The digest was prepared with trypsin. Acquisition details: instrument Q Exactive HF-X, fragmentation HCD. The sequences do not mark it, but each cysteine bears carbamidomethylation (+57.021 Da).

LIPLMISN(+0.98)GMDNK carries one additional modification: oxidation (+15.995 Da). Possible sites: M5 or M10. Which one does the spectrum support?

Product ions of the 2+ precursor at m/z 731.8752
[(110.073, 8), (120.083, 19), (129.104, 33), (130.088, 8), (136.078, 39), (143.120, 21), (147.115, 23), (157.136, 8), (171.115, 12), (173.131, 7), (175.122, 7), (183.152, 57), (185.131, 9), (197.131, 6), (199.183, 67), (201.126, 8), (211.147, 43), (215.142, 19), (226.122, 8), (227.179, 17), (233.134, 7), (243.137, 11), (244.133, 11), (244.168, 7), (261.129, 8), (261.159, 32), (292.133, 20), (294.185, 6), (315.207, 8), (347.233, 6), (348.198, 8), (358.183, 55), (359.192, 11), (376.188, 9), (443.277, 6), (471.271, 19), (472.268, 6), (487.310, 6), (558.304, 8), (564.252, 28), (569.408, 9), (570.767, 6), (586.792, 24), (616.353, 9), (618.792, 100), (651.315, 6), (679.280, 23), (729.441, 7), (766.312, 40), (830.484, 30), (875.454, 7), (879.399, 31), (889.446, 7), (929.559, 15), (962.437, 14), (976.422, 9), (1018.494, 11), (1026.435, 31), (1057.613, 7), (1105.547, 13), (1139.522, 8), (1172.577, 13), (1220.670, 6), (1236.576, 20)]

Take y5+ at 564.252, y7+ at 766.312 and y8+ at 879.399: this evidence fits M5 and not M10. The position is M5, as in LIPLM(+15.99)ISN(+0.98)GMDNK.

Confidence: 0.99
Labelled peaks: 147.115 y1+ | 261.159 y2+ | 376.188 y3+ | 564.252 y5+ | 679.280 y6+ | 766.312 y7+ | 879.399 y8+ | 1026.435 y9+ | 1139.522 y10+ | 1236.576 y11+ | 618.792 y11++ | 227.179 b2+ | 129.104 y1-H2O+ | 130.088 y1-NH3+ | 244.133 y2-NH3+ | 962.437 y9-CH4SO+ | 1172.577 y11-CH4SO+ | 586.792 y11-CH4SO++ | 199.183 a2+ | 358.183 int PLM(+15.99) | 471.271 int IPLM(+15.99) | 558.304 int PLM(+15.99)IS